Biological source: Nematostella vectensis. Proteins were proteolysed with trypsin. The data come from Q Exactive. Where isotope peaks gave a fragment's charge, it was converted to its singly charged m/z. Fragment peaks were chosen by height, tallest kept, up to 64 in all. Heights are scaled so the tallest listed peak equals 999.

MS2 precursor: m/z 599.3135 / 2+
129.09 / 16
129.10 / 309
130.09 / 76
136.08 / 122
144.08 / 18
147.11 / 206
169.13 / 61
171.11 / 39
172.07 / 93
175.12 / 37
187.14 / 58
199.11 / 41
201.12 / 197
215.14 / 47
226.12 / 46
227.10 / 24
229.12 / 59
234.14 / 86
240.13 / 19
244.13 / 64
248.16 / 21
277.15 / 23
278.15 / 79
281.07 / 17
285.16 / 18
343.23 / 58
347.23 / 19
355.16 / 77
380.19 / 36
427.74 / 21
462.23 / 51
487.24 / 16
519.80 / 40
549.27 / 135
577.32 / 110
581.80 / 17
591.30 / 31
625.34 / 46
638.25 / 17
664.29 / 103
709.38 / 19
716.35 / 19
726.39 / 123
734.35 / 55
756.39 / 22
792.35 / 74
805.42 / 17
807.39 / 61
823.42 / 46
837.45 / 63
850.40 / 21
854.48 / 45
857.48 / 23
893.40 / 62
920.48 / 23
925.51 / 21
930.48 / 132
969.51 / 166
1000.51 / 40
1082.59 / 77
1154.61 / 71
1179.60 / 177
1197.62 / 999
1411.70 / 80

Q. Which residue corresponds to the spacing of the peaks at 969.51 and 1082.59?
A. With a residue mass of 113.08, leucine or isoleucine (L/I) matches the gap of 113.08.

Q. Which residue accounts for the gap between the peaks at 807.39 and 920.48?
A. With a residue mass of 113.08, leucine or isoleucine (L/I) matches the gap of 113.09.

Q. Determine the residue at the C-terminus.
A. Lysine, written K.

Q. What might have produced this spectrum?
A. DLDKTSFLMK, probability 99%

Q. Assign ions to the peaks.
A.
* 147.11 = y1
* 278.15 = y2
* 625.34 = y5
* 726.39 = y6
* 854.48 = y7
* 427.74 = y7^2+
* 969.51 = y8
* 1082.59 = y9
* 229.12 = b2
* 807.39 = b7
* 920.48 = b8
* 129.10 = y1-H2O
* 130.09 = y1-NH3
* 837.45 = y7-NH3
* 201.12 = a2
* 1197.62 = prec

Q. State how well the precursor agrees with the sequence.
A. The calculated m/z comes out at 599.3128, for an error of +1.1 ppm.

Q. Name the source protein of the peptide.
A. Uncharacterized protein (NEMVEDRAFT_v1g93924, A7RUG0), residues 377 to 386 (not unique: other genes encoding it, 1).

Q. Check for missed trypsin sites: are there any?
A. Yes, 1: after K4.